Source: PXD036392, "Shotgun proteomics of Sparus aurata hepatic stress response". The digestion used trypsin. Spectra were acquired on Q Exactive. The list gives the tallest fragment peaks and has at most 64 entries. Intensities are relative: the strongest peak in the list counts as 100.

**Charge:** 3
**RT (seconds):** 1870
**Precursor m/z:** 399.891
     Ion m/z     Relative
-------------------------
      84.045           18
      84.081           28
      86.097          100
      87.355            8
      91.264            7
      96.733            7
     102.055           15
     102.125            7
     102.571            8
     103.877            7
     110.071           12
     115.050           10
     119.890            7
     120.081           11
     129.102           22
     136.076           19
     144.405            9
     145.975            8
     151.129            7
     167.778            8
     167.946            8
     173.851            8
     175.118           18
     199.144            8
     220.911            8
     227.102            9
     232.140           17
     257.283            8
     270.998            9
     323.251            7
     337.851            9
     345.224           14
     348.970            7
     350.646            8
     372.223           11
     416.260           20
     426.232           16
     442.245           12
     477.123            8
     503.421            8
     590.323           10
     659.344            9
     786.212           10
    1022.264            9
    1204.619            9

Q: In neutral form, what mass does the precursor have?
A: In daltons, 1196.651, from (m/z − 1.00728) × 3.

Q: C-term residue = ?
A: The residue is arginine (R).

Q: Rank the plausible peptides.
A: KAPEIGGEALGR (confidence 0.99)

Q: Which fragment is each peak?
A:
| m/z | ion |
|---|---|
| 84.045 | immonium E-H2O |
| 84.081 | immonium K-NH3 |
| 86.097 | immonium L/I |
| 102.055 | immonium E |
| 175.118 | y1 |
| 232.140 | y2 |
| 345.224 | y3 |
| 416.260 | y4 |
| 426.232 | b4 |
| 659.344 | y7 |

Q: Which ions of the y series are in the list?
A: y1, y2, y3, y4 and y7.

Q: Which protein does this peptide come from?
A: Alpha-1 globin (LOC115576217, Q19LH3), residues 21 to 32.

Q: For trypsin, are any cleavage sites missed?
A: Cleavage did not occur after K1; the total is 1.

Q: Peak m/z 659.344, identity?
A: You are looking at y7 at m/z 659.344, which corresponds to the last 7 residues (GGEALGR), charge 1+.